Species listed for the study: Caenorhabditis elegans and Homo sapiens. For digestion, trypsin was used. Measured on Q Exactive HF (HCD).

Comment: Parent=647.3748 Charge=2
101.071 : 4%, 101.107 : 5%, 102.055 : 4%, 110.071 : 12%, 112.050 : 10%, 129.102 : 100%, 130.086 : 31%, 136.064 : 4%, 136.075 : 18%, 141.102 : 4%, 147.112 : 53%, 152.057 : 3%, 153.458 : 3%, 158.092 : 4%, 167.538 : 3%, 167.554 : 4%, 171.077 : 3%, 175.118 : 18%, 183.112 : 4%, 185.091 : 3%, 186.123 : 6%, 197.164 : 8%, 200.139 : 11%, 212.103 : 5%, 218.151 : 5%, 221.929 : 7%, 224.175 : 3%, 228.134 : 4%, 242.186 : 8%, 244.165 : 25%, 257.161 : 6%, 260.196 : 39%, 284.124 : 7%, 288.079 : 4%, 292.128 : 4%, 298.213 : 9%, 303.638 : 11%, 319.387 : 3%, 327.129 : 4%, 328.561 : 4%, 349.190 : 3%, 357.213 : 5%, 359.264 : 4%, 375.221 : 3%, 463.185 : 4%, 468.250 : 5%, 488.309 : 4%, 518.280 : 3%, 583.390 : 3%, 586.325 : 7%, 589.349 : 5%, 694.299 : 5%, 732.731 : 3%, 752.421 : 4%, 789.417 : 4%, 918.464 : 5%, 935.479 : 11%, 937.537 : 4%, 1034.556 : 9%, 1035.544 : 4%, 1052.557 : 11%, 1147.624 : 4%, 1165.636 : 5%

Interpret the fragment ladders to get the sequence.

For the precursor at m/z 647.3748 in charge state 2+, the neutral mass is 1292.735 Da.

Starting from water plus a proton (19.018), the y series reads from the C-terminus:
y1 147.112: +128.094 = K
y2 260.196: +113.084 = L/I
y3 359.264: +99.068 = V
y4 488.309: +129.045 = E
y5 589.349: +101.040 = T
y6 752.421: +163.072 = Y
y7 937.537: +185.116 = K(+57.02)
y8 1052.557: +115.020 = D
y9 1165.636: +113.079 = L/I
Last y ion to MH+: 128.11 = K

b ladder as read from the N-terminus, with a proton (1.007) as the base:
b2 242.186: +241.179 = perhaps K + L/I (order unknown)
b3 357.213: +115.027 = D
b? 935.479: +578.266 = residues not identified by this step
b? 1034.556: +99.077 = V
b? 1147.624: +113.068 = L/I
From the last b ion up to MH+ less water: 128.11 = K

Record: peptide KIDK(cam)YTEVLK, matched; mass 1292.734 Da, calculated. Caveat: nothing in these steps tells L from I.

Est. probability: 90%
Annotated peaks: a1+ 101.11, immonium E 102.06, y1-H2O+ 129.10, y1-NH3+ 130.09, immonium Y 136.08, y1+ 147.11, b2-H2O+ 224.18, b2+ 242.19, y2+ 260.20, b3+ 357.21, y3+ 359.26, b7++ 468.25, y4+ 488.31, y8-NH3++ 518.28, y5+ 589.35, y6+ 752.42, b6-NH3+ 789.42, b7-NH3+ 918.46, b7+ 935.48, y7+ 937.54, b8+ 1034.56, y8-NH3+ 1035.54, y8+ 1052.56, b9+ 1147.62, y9+ 1165.64